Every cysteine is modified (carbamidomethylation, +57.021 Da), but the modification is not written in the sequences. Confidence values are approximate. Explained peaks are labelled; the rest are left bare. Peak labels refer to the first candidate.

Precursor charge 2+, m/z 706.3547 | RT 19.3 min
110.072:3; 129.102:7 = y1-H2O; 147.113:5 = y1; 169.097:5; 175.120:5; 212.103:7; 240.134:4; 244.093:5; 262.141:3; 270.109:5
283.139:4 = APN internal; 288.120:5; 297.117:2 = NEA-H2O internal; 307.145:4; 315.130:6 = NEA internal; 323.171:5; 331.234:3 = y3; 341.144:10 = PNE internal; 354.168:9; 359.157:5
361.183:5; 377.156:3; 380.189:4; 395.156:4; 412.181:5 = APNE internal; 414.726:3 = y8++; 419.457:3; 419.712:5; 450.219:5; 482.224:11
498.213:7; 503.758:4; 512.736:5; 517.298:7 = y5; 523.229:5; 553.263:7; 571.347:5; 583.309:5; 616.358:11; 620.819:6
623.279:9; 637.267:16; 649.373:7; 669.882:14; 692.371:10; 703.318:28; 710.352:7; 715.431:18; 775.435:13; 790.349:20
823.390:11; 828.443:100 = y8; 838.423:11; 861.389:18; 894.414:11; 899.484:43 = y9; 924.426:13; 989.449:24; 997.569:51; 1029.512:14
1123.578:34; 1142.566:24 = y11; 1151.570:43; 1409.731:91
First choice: TAPNEAPDVGELAK
Confidence: high
Modified residues: none; Calculated mass: 1410.6991 Da; Intensity explained: 26%; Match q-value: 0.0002; Measured neutral mass: 1410.695 Da; Residues whose order the peaks leave open: T1-P3, N4-E5, P7-V9, G10-E11, L12-A13

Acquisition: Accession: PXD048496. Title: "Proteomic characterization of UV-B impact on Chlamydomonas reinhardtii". Sample origin: Chlamydomonas reinhardtii. Sample details: material: cells, membrane-enriched pellet; treatment: UV-B; time: 16 h; medium: High Salt Medium. For digestion, trypsin was used. The measurements were made on Q Exactive HF.